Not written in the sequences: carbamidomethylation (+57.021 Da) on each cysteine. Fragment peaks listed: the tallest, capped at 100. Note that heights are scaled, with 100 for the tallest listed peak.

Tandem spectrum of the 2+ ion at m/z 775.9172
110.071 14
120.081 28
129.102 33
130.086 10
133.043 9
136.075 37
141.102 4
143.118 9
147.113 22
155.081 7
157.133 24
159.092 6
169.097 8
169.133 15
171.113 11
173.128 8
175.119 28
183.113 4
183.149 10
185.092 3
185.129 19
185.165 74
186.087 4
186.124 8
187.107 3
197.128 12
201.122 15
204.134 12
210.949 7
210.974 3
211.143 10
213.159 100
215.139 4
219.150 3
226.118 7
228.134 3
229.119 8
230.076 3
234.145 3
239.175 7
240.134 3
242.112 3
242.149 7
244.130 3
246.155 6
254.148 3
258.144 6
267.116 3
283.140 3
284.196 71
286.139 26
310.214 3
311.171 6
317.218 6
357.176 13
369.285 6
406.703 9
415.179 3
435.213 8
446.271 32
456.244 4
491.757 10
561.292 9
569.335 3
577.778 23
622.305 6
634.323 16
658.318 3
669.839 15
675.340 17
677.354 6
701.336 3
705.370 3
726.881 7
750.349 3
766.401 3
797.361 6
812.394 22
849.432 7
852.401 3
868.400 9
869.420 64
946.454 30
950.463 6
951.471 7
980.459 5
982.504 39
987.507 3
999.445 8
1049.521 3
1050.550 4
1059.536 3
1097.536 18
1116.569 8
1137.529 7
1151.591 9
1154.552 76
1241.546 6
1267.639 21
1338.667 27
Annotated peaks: y1 +R 175.12 | y2 +A 246.16 | y4 +SI 446.27 | y5 +D 561.29 | y6 +N 675.34 | y7 +H 812.39 | y7++ 406.70 | y8 +G 869.42 | y8++ 435.21 | y9 +I 982.50 | y9++ 491.76 | y10 +D 1097.54 | y11 +G 1154.55 | y11++ 577.78 | y12 +I 1267.64 | y12++ 634.32 | y13 +A 1338.67 | y13++ 669.84 | b2 +VL 213.16 | b3 +A 284.20 | y6-NH3 658.32 | y8-NH3 852.40 | y11-NH3 1137.53 | a2 185.17 | internal IG-CO 143.12 | internal LA-CO 157.13 | internal IG 171.11 | internal SI-CO 173.13 | internal SI-H2O 183.11 | internal LA 185.13 | internal SI 201.12 | internal DI 229.12 | internal ND 230.08 | internal AIG 242.15 | internal IGD 286.14 | internal AIGD 357.18 | imm H 110.07
Best candidate: VLAIGDIGHNDSIAR, very high
Monoisotopic mass: 1549.8213 Da | Bond coverage: 12 of 14 | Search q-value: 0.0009 | Peptide ends: one end was not made by the enzyme | Order not fixed by the main ion series: V1-L2, S12-I13

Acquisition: Multi-omics study (metagenomics, metatranscriptomics, metabolomics and metaproteomics) of fecal microbiomes from people with Parkinson's disease, people with idiopathic REM sleep behaviour disorder (a prodrome of Parkinson's disease) and healthy controls. These runs are label-free metaproteomics of stool samples, aimed at functional differences of the gut microbiome between the groups. Recorded for this sample: organism: human gut metagenome; material: feces. Protease: trypsin. The data come from Q Exactive HF.